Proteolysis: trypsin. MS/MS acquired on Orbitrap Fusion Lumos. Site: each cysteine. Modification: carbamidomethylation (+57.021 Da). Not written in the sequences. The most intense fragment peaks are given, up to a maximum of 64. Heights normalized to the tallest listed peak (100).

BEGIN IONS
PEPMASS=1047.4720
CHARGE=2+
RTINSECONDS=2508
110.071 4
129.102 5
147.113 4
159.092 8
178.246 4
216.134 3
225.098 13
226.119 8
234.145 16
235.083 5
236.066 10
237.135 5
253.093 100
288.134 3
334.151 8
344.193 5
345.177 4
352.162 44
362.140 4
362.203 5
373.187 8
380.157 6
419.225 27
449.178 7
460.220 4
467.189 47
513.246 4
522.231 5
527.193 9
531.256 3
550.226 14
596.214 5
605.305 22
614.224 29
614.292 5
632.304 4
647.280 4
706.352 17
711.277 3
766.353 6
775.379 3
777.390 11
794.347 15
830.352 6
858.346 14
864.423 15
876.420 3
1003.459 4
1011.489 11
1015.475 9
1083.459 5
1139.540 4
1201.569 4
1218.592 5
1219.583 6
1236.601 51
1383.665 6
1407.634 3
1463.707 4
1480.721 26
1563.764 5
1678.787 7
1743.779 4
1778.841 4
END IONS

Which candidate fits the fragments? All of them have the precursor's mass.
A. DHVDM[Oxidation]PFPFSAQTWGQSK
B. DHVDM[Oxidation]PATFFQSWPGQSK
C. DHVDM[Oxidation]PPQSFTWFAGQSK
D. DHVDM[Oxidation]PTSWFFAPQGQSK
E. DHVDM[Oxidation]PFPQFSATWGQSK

Answer: E
Matches among the b and y ions: 16 for A, 11 for B, 11 for C, 11 for D and 20 for E.

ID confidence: almost certain, 99%
Fragment assignments:
110.071: immonium H
129.102: y1-H2O
147.113: y1
159.092: immonium W
216.134: y2-H2O
225.098: a2
226.119: int(PQ)
234.145: y2
235.083: b2-H2O
237.135: int(HV)
253.093: b2
288.134: int(TW)
334.151: b3-H2O
344.193: y3-H2O
345.177: y3-NH3
352.162: b3
362.140: int(VDM[Oxidation])
362.203: y3
373.187: int(FPQ)
419.225: y4
449.178: b4-H2O
460.220: int(PQFS)
467.189: b4
531.256: int(PQFSA)
550.226: b5-CH4SO
596.214: b5-H2O
605.305: y5
614.224: b5
632.304: int(PQFSAT)
647.280: b6-CH4SO
706.352: y6
711.277: b6
777.390: y7
794.347: b7-CH4SO
830.352: a7
858.346: b7
864.423: y8
1011.489: y9
1015.475: precursor-CH4SO++
1083.459: b9
1139.540: y10
1218.592: y11-H2O
1219.583: y11-NH3
1236.601: y11
1383.665: y12
1463.707: y13-NH3
1480.721: y13
1563.764: y14-CH4SO
1678.787: y15-CH4SO